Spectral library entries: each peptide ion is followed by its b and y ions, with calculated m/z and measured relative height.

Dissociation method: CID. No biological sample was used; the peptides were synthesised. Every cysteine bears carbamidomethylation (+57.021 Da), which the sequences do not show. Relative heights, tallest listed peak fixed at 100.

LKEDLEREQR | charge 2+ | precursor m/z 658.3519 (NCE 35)
- 242.186 4 "b2"
- 303.178 71 "y2"
- 371.229 5 "b3"
- 415.728 65 "y6²⁺"
- 432.220 15 "y3"
- 442.745 1 "b7²⁺"
- 473.241 45 "y7²⁺"
- 486.256 18 "b4"
- 537.762 13 "y8²⁺"
- 571.296 17 "b9²⁺"
- 588.321 28 "y4"
- 599.340 5 "b5"
- 601.810 7 "y9²⁺"
- 717.364 2 "y5"
- 728.383 17 "b6"
- 830.448 29 "y6"
- 884.484 8 "b7"
- 945.475 4 "y7"
- 1013.526 100 "b8"
- 1074.517 3 "y8"
- 1141.585 20 "b9"

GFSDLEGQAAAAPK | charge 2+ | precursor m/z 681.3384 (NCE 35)
- 205.097 2 "b2"
- 244.166 49 "y2"
- 292.129 3 "b3"
- 315.203 48 "y3"
- 328.690 2 "y7²⁺"
- 357.201 1 "y8²⁺"
- 386.240 33 "y4"
- 407.156 8 "b4"
- 457.277 22 "y5"
- 520.240 39 "b5"
- 528.314 23 "y6"
- 535.777 16 "y11²⁺"
- 579.293 28 "y12²⁺"
- 649.283 85 "b6"
- 652.828 25 "y13²⁺"
- 656.373 26 "y7"
- 706.304 9 "b7"
- 713.394 100 "y8"
- 834.363 20 "b8"
- 842.437 66 "y9"
- 905.400 18 "b9"
- 955.521 12 "y10"
- 976.437 28 "b10"
- 1047.474 95 "b11"
- 1070.548 10 "y11"
- 1118.511 99 "b12"
- 1157.580 27 "y12"
- 1215.564 5 "b13"

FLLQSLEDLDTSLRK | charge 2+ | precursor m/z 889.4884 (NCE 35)
- 261.160 7 "b2"
- 303.214 6 "y2"
- 374.244 14 "b3"
- 416.298 9 "y3"
- 416.748 4 "y7²⁺"
- 474.261 7 "y8²⁺"
- 502.302 9 "b4"
- 503.330 16 "y4"
- 538.783 2 "y9²⁺"
- 589.334 5 "b5"
- 595.325 7 "y10²⁺"
- 604.378 91 "y5"
- 702.419 25 "b6"
- 719.405 41 "y6"
- 759.412 100 "y13²⁺"
- 815.954 28 "y14²⁺"
- 816.436 36 "b14²⁺"
- 831.461 17 "b7"
- 832.489 93 "y7"
- 946.488 28 "b8"
- 947.516 63 "y8"
- 1059.572 20 "b9"
- 1076.558 60 "y9"
- 1174.599 36 "b10"
- 1189.642 31 "y10"
- 1275.647 10 "b11"
- 1276.674 80 "y11"
- 1362.679 9 "b12"
- 1404.733 20 "y12"
- 1475.763 4 "b13"
- 1517.817 9 "y13"
- 1631.864 7 "b14"

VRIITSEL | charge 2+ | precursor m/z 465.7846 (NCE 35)
- 132.102 2 "y1"
- 256.177 9 "b2"
- 261.145 9 "y2"
- 292.200 1 "b5²⁺"
- 335.716 2 "b6²⁺"
- 348.177 16 "y3"
- 369.261 5 "b3"
- 400.237 47 "b7²⁺"
- 416.250 2 "y7²⁺"
- 449.224 45 "y4"
- 482.345 57 "b4"
- 562.308 3 "y5"
- 583.393 35 "b5"
- 670.425 22 "b6"
- 675.392 10 "y6"
- 799.467 100 "b7"

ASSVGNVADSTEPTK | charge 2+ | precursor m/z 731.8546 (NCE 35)
- 246.108 1 "b3"
- 248.160 2 "y2"
- 345.213 28 "y3"
- 389.185 1 "y7²⁺"
- 402.198 3 "b5"
- 474.256 9 "y4"
- 516.241 3 "b6"
- 559.770 2 "y11²⁺"
- 575.304 9 "y5"
- 609.304 11 "y12²⁺"
- 615.310 17 "b7"
- 652.820 25 "y13²⁺"
- 662.336 17 "y6"
- 686.347 8 "b8"
- 696.336 10 "y14²⁺"
- 777.362 26 "y7"
- 801.374 9 "b9"
- 848.400 100 "y8"
- 888.406 3 "b10"
- 947.468 19 "y9"
- 989.453 4 "b11"
- 1061.511 16 "y10"
- 1118.496 64 "b12"
- 1217.601 5 "y12"
- 1304.633 1 "y13"
- 1316.596 4 "b14"

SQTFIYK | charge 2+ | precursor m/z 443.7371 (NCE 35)
- 147.113 4 "y1"
- 216.098 38 "b2"
- 310.176 13 "y2"
- 317.146 5 "b3"
- 400.221 6 "y6²⁺"
- 423.260 5 "y3"
- 464.214 2 "b4"
- 570.329 18 "y4"
- 577.298 6 "b5"
- 671.376 100 "y5"
- 740.361 4 "b6"

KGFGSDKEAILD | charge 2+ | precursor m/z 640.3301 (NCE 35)
- 247.129 9 "y2"
- 333.192 2 "b3"
- 390.214 2 "b4"
- 425.209 4 "b8²⁺"
- 460.727 8 "b9²⁺"
- 474.238 2 "y9²⁺"
- 477.246 3 "b5"
- 517.269 72 "b10²⁺"
- 547.772 2 "y10²⁺"
- 560.293 100 "y5"
- 573.811 75 "b11²⁺"
- 576.283 5 "y11²⁺"
- 592.273 21 "b6"
- 688.388 7 "y6"
- 720.367 9 "b7"
- 849.410 6 "b8"
- 920.447 14 "b9"
- 947.468 3 "y9"
- 1033.531 31 "b10"
- 1094.536 2 "y10"
- 1151.558 11 "y11"

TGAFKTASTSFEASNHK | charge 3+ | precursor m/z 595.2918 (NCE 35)
- 230.114 17 "b3"
- 253.142 1 "b5²⁺"
- 278.646 4 "y5²⁺"
- 284.172 6 "y2"
- 303.666 1 "b6²⁺"
- 339.184 2 "b7²⁺"
- 343.167 7 "y6²⁺"
- 377.182 10 "b4"
- 382.701 2 "b8²⁺"
- 398.215 10 "y3"
- 416.701 40 "y7²⁺"
- 433.224 3 "b9²⁺"
- 460.217 30 "y8²⁺"
- 476.740 4 "b10²⁺"
- 485.247 43 "y4"
- 505.277 7 "b5"
- 510.741 8 "y9²⁺"
- 550.275 7 "b11²⁺"
- 554.257 9 "y10²⁺"
- 556.284 100 "y5"
- 589.775 51 "y11²⁺"
- 606.325 14 "b6"
- 614.796 13 "b12²⁺"
- 640.299 38 "y12²⁺"
- 650.314 12 "b13²⁺"
- 677.362 15 "b7"
- 685.326 90 "y6"
- 693.830 4 "b14²⁺"
- 704.347 33 "y13²⁺"
- 750.852 2 "b15²⁺"
- 764.394 14 "b8"
- 777.881 47 "y14²⁺"
- 813.400 32 "y15²⁺"
- 819.381 21 "b16²⁺"
- 832.395 42 "y7"
- 841.910 10 "y16²⁺"
- 865.441 17 "b9"
- 919.427 19 "y8"
- 952.473 34 "b10"
- 1020.474 3 "y9"
- 1099.542 7 "b11"
- 1228.584 2 "b12"

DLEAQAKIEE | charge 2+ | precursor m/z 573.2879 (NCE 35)
- 229.118 22 "b2"
- 277.103 21 "y2"
- 295.163 2 "y5²⁺"
- 358.161 31 "b3"
- 359.193 6 "y6²⁺"
- 390.187 18 "y3"
- 429.198 22 "b4"
- 435.240 7 "b8²⁺"
- 459.232 19 "y8²⁺"
- 499.761 71 "b9²⁺"
- 515.774 18 "y9²⁺"
- 518.282 27 "y4"
- 557.257 23 "b5"
- 589.319 40 "y5"
- 628.294 29 "b6"
- 717.378 35 "y6"
- 756.389 21 "b7"
- 788.415 54 "y7"
- 869.473 95 "b8"
- 917.457 34 "y8"
- 998.515 100 "b9"